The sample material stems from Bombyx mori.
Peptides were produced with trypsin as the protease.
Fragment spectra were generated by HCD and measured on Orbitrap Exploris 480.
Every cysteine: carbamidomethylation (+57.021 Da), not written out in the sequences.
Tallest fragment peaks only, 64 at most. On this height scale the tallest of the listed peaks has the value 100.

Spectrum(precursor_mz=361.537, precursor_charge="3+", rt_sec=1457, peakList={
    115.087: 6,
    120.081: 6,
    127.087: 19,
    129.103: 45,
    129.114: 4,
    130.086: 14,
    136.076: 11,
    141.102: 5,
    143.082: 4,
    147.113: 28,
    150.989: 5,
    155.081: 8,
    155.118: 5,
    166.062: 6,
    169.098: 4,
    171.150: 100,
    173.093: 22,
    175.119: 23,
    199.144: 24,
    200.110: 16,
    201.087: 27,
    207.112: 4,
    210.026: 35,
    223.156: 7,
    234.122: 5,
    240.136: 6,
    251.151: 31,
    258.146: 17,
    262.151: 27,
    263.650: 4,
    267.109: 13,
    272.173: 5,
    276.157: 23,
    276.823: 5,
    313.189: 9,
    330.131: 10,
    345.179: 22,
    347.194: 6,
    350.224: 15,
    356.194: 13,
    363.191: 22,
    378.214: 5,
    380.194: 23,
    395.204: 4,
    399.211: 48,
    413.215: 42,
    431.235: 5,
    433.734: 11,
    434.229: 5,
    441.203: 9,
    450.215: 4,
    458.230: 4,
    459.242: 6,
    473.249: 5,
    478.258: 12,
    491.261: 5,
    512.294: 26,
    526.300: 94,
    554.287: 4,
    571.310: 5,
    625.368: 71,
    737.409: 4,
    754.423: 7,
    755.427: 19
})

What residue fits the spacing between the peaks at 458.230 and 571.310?
Observed difference: 113.080. Matching residue: leucine or isoleucine (L/I). Residue mass: 113.084.

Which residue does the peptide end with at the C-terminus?
Arginine, written R.

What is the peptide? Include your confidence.
* KAEEILHSR [0.98]

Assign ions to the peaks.
imm(R) (129.114), y1 (175.119), y3^2 (200.110), y2 (262.151), y5^2 (313.189), internal-AEE (330.131), y3 (399.211), b4-17 (441.203), b4 (458.230), y4 (512.294), b5-17 (554.287), b5 (571.310), y6 (754.423)